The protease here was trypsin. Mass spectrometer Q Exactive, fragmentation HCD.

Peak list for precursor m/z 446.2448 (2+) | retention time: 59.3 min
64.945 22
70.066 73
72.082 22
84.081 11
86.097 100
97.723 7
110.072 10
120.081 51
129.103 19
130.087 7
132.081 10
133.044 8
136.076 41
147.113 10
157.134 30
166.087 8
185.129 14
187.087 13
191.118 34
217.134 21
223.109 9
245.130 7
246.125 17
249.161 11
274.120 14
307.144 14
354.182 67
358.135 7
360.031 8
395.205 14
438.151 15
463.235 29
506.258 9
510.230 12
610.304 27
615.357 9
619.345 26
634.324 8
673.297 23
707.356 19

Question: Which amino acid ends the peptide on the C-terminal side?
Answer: Lysine [K].

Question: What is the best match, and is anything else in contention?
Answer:
- LAPFGVC[Carbamidomethyl]K, highly likely

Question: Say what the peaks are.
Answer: 70.066 [imm. P]; 72.082 [imm. V]; 84.081 [imm. K-NH3]; 86.097 [imm. L/I]; 120.081 [imm. F]; 129.103 [y1-H2O+]; 130.087 [y1-NH3+]; 133.044 [imm. C(cam)]; 147.113 [y1+]; 157.134 [a2+]; 185.129 [b2+]; 217.134 [int PF-CO]; 245.130 [int PF]; 307.144 [y2+]; 354.182 [y6++]; 463.235 [y4+]; 610.304 [y5+]; 707.356 [y6+]

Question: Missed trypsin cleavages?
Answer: There are none.

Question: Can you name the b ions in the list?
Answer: b2.

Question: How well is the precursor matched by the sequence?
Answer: Calculated m/z 446.2415 implies an error of +7.4 ppm.

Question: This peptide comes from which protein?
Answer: Glyoxylate reductase/hydroxypyruvate reductase (NEMVEDRAFT_v1g185114, A7S382), residues 167 to 174.